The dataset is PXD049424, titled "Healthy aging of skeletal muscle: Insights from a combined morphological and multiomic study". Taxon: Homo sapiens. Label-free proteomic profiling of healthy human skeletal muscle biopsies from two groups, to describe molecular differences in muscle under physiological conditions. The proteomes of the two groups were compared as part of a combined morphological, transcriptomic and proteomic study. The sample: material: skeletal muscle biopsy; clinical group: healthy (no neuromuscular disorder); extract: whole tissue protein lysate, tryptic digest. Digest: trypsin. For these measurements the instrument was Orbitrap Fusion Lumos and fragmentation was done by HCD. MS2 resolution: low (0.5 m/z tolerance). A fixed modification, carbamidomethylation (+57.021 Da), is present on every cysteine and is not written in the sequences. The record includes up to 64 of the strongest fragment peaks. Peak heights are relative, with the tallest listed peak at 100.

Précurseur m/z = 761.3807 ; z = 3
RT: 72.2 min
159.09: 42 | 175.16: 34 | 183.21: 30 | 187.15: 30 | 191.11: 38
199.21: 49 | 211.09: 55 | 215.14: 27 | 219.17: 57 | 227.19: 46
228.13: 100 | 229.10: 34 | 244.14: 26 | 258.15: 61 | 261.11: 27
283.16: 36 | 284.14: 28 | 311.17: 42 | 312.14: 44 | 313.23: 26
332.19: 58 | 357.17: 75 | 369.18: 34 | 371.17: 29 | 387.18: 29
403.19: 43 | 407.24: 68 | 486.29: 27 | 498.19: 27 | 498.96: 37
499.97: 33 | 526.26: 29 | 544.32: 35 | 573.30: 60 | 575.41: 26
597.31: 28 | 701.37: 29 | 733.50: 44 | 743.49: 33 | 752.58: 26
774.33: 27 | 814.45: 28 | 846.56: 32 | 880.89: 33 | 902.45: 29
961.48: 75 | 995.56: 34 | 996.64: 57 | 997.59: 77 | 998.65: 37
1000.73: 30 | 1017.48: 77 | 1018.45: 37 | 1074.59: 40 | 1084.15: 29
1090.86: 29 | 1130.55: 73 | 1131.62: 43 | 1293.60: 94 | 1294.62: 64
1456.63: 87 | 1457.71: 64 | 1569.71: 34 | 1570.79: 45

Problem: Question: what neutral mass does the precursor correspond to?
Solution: The neutral mass is 2281.120 Da, from (m/z − 1.00728) × 3.

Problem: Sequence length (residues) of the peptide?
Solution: A total of 19 residues.

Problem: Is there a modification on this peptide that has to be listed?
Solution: No, none.

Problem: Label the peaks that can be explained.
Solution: {"407.24": "y3", "544.32": "y4", "774.33": "y6", "902.45": "y7", "1017.48": "y8", "1130.55": "y9", "1293.60": "y10", "1456.63": "y11", "1569.71": "y12", "228.13": "b2", "357.17": "b3", "211.09": "b2-NH3", "597.31": "b6-NH3", "486.29": "b9-H2O^2+ or y11^3+", "526.26": "b5-NH3 or y4-H2O", "1018.45": "y8 iso1", "1131.62": "y9 iso1", "1294.62": "y10 iso1", "1457.71": "y11 iso1"}

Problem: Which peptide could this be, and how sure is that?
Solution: {"VQEVSAVLYYLDQTEHPYK": "near certain"}

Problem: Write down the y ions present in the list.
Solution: y3, y4, y6, y7, y8, y9, y10, y11 and y12.

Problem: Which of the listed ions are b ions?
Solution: b2 and b3.